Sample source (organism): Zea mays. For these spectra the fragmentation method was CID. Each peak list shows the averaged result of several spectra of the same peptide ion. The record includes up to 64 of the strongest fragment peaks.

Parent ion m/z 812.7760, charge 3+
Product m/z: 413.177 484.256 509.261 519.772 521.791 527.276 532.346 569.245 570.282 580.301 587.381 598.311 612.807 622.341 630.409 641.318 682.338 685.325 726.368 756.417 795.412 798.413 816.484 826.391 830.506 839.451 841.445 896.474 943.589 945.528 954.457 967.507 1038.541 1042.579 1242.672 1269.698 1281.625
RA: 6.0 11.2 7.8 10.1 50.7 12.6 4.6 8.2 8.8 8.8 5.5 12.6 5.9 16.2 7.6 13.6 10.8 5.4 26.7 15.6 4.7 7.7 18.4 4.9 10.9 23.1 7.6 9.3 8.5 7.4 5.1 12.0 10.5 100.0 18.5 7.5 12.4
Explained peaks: y6 at 630.409 | y7 +W at 816.484 | y8 +E at 945.528 | y9 +P at 1042.579 | y9(2+) at 521.791 | y12 +GGI at 1269.698 | b5 at 527.276 | b6 +A at 598.311 | b7 +Q at 726.368 | b8 +L at 839.451 | b9 +Q at 967.507 | b10 +A at 1038.541 | b13 +EGG at 1281.625 | b5-18 at 509.261 | b6-18 at 580.301 | int(PEW) at 413.177
Peptide matches: {"EVVQAAQLQAEGGIPEWVTAIVK": "confident, 99%"}
Mods: none
Elemental formula: C110H178N28O34
Theoretical neutral mass: 2435.3060 Da
Bonds covered: 12 of 22
Stretches of unproven order: E1-A5, V18-K23